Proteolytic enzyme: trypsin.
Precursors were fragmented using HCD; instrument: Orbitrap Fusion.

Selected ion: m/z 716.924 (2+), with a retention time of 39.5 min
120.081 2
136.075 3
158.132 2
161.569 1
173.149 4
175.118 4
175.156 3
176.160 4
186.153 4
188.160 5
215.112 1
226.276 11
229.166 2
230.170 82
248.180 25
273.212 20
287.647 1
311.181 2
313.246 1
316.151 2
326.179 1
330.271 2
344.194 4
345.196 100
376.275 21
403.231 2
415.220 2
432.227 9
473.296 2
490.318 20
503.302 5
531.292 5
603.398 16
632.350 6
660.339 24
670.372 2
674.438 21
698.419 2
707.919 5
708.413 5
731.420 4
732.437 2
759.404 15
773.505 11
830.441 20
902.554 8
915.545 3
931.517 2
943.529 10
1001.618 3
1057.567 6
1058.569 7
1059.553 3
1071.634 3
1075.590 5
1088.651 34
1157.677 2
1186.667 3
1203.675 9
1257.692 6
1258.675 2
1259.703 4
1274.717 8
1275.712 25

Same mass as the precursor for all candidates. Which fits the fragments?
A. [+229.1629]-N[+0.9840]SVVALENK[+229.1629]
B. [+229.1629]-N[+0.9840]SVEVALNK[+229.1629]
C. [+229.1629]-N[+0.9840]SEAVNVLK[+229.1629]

B ([+229.1629]-N[+0.9840]SVEVALNK[+229.1629]). b and y ions with a match: 11 for A, 16 for B and 6 for C.

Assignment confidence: near certain, 99%
Fragment assignments: 230.17 is intact tag; 316.15 is int. SVE; 345.20 is b1; 376.28 is y1; 415.22 is int. SVEV; 432.23 is b2; 473.30 is y2-NH3; 490.32 is y2; 503.30 is a3; 531.29 is b3; 603.40 is y3; 660.34 is b4; 674.44 is y4; 707.92 is parent-H2O++; 708.41 is parent-NH3++; 759.40 is b5; 773.51 is y5; 830.44 is b6; 902.55 is y6; 943.53 is b7; 1001.62 is y7; 1057.57 is b8; 1058.57 is b8 13C; 1071.63 is y8-NH3; 1088.65 is y8